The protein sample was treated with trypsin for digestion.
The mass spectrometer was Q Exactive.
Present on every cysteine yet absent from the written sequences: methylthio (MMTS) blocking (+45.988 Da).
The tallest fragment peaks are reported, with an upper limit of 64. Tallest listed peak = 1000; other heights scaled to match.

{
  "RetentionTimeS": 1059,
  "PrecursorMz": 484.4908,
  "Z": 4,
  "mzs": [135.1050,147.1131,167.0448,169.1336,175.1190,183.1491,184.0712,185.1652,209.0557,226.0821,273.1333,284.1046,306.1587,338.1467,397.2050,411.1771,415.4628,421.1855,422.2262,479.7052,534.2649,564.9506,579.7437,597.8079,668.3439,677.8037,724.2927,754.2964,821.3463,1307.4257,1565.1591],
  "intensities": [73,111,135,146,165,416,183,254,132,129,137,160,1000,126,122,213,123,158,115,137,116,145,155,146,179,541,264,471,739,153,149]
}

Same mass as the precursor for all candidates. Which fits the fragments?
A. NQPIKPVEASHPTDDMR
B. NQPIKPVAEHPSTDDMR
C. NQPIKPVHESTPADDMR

Option B.

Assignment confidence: confident, 99%
Fragment assignments: 175.1190 -> y1; 306.1587 -> y2; 421.1855 -> y3; 724.2927 -> y6; 821.3463 -> y7; 411.1771 -> y7++; 479.7052 -> y8++; 579.7437 -> y10++; 677.8037 -> y12++; 564.9506 -> y15+++; 226.0821 -> b2-NH3; 338.1467 -> internal AEH; 397.2050 -> internal PVAE; 534.2649 -> internal PVAEH